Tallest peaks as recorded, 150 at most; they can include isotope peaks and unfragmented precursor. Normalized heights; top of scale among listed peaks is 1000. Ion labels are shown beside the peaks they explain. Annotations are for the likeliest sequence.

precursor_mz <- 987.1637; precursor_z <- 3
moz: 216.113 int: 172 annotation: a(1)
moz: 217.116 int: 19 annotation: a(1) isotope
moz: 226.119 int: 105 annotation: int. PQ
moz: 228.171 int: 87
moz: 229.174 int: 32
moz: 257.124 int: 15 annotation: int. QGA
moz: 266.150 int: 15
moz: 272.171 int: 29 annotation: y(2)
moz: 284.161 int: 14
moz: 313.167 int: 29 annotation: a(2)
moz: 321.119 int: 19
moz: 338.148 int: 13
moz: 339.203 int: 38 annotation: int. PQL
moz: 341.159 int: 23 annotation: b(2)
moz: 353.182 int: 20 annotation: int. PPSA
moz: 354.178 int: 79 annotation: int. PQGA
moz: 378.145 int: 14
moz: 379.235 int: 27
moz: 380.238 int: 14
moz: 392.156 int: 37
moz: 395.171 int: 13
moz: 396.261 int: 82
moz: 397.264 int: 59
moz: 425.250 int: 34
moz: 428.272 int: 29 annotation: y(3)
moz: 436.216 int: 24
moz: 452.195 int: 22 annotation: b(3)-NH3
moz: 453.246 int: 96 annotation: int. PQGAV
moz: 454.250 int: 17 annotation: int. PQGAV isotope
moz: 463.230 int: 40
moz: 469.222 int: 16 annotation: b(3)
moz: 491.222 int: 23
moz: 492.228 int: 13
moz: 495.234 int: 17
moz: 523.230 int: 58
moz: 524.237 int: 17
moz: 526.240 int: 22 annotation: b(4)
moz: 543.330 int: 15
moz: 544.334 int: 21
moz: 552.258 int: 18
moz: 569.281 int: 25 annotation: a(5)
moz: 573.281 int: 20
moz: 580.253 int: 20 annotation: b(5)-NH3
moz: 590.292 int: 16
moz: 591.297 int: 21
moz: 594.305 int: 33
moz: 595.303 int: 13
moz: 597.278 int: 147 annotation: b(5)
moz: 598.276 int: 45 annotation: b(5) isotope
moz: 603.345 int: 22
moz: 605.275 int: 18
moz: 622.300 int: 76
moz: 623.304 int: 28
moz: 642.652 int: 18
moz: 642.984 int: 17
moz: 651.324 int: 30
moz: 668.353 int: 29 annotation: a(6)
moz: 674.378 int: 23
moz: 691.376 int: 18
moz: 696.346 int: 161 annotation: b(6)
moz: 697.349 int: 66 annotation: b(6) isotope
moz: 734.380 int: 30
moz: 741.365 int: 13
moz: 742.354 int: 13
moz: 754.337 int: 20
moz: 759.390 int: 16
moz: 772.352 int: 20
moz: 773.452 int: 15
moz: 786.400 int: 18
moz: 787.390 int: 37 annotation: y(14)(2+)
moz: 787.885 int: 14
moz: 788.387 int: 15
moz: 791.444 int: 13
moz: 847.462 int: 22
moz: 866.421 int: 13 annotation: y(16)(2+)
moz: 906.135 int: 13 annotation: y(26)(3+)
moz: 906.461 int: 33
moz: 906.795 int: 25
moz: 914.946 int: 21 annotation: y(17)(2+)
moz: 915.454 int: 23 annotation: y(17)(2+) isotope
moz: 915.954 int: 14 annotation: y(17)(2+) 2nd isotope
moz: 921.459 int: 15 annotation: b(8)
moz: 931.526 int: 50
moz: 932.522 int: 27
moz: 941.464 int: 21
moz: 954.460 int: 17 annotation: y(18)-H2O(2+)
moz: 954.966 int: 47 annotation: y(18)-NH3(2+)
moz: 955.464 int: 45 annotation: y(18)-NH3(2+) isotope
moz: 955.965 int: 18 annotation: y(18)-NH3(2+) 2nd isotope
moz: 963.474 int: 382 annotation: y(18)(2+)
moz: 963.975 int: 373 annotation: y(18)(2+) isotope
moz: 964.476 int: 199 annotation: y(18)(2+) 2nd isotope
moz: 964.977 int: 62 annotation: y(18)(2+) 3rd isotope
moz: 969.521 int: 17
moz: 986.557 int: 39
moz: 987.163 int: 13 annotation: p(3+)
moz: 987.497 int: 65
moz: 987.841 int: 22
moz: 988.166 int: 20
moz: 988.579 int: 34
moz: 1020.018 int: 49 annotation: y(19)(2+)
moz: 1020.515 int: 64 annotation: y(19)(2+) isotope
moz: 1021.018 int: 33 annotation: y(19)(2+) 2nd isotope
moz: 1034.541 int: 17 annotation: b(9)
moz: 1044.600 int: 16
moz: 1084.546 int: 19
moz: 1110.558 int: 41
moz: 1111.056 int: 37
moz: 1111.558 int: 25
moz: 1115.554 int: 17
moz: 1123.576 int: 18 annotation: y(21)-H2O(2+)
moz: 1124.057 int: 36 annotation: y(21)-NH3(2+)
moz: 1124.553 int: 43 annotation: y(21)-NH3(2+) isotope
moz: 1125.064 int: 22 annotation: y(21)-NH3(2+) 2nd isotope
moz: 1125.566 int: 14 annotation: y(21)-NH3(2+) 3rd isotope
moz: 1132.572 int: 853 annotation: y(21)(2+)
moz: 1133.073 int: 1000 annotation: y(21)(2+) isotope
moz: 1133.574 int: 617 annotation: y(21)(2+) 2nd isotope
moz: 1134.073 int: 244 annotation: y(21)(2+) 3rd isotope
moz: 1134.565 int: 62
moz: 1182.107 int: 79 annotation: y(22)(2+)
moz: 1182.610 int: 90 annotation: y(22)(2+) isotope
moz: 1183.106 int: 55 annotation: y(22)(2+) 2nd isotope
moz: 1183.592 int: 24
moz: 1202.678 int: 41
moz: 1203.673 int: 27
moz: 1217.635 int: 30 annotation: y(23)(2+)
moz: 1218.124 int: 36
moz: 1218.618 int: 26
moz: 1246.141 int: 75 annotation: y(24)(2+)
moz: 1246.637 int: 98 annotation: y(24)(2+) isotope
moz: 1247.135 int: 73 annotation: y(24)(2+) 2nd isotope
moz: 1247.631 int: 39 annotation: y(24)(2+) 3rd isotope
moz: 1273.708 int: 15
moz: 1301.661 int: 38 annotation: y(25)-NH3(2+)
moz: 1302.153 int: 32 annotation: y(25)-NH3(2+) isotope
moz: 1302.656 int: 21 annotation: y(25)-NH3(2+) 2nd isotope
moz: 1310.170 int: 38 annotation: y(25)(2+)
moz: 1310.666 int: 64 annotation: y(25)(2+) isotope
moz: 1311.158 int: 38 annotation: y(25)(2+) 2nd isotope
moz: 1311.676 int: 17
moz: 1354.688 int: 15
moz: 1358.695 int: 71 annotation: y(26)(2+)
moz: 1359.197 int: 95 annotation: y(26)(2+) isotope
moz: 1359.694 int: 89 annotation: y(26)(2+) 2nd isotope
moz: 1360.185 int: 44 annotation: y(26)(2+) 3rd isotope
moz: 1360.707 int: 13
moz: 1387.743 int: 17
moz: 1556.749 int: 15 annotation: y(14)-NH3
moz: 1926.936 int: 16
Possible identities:
1) [Carbamidomethyl]-WPQGAVPQLPPSAPATSEMTTTPERPR - very likely, 85%
Modifications: carbamidomethylation on the N-terminus; Precursor error: +1.2 ppm; Intensity explained: 76%; Source protein: Multifunctional protein CAD (CAD, P27708); Location: 1812-1838; Taxon: Homo sapiens

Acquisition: The sample is from Homo sapiens. Sample conditions: strain: HEK293T; material: cell lysate; genotype: overexpression of Flag-tagged CAD; treatment: HSV-1 infection. Protein digestion was performed with trypsin. Spectra were acquired by HCD fragmentation; the instrument was Q Exactive.